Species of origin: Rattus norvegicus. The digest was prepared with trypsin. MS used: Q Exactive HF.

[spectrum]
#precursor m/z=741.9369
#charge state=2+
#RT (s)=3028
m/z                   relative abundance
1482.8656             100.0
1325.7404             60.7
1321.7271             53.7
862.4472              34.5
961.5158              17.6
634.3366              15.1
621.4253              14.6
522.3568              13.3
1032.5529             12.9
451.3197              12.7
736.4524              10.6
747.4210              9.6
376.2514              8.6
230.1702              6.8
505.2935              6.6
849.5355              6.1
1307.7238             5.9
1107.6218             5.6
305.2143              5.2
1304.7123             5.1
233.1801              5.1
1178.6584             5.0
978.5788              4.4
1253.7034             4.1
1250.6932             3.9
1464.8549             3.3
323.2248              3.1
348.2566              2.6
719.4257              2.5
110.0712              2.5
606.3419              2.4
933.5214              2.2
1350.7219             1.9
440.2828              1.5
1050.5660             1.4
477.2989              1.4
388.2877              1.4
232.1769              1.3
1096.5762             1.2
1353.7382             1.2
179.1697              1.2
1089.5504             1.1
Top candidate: [+304.2071]-AEEIDVAK[+304.2071]
Match probability: 0.99
Modified residues: a TMTpro tag on the N-terminus and a TMTpro tag on K8; Chemical formula: C53[13C]14H113N11[15N]4O21; Monoisotopic mass: 1481.8587 Da; Explained intensity: 63%; From protein: Microtubule-associated protein 1B (Map1b, P15205); Protein positions: 838-845; Organism: Rattus norvegicus; Measured neutral mass: 1481.859 Da; Residues whose order the peaks leave open: none
Peak identities:
whole tag: 305.2143
a1: 348.2566
b1: 376.2514
y1: 451.3197
a2: 477.2989
b2: 505.2935
y2: 522.3568
a3: 606.3419
y3: 621.4253
b3: 634.3366
y4-NH3: 719.4257
y4: 736.4524
b4: 747.4210
y5: 849.5355
b5: 862.4472
a6: 933.5214
b6: 961.5158
y6: 978.5788
b7: 1032.5529
y7: 1107.6218
precursor: 1482.8656